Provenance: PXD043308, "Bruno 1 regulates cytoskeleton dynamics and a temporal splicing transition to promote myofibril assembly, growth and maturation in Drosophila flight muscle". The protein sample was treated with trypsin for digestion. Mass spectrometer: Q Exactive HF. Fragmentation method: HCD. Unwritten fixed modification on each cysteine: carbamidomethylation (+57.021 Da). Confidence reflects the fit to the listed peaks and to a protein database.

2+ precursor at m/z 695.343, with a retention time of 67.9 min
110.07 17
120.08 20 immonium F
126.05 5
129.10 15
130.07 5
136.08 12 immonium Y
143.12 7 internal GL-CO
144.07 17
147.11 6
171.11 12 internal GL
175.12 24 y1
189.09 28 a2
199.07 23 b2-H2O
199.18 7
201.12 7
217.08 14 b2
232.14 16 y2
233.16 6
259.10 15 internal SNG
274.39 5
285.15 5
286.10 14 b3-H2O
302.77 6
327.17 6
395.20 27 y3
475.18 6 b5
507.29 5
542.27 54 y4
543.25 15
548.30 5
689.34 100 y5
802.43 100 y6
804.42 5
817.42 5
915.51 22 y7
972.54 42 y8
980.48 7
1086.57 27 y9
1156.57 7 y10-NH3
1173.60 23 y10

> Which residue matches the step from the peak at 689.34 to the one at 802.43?
Gap: 113.09 | Match: leucine or isoleucine (L/I) | Residue mass: 113.08

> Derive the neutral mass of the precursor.
Subtract 1.00728 from the m/z and multiply the result by 2: 1388.671 Da.

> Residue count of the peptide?
Peptide length = 12 residues.

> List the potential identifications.
  DTSNGLLFFYGR	confident, 99%